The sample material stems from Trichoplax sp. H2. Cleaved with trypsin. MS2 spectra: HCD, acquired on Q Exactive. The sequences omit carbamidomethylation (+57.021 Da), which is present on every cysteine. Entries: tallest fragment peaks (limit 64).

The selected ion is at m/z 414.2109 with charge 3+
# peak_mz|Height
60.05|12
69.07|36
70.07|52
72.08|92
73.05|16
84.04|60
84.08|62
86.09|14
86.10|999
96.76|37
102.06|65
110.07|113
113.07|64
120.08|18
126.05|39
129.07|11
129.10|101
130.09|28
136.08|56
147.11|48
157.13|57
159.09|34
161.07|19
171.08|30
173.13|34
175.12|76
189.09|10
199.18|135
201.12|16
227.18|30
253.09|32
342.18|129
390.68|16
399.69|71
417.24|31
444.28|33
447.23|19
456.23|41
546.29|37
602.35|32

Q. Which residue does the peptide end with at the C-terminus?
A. That is arginine (R).

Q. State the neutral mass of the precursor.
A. Taking the proton mass 1.00728 off the m/z and then multiplying by 3 gives 1239.611 Da.

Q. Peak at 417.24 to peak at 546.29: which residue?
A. The spacing of 129.05 matches glutamate (E), whose residue mass is 129.04.

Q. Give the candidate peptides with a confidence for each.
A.
* ESLIDHEIER | 99%

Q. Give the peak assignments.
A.
175.12	y1
417.24	y3
546.29	y4
342.18	y5 2+
399.69	y6 2+
456.23	y7 2+
390.68	y6-H2O 2+
447.23	y7-H2O 2+
102.06	a1
189.09	a2
173.13	int(SL-CO)
199.18	int(LI-CO)
201.12	int(SL)
227.18	int(LI)
253.09	int(DH)
60.05	S immonium
84.04	E-H2O immonium
86.10	L/I immonium
110.07	H immonium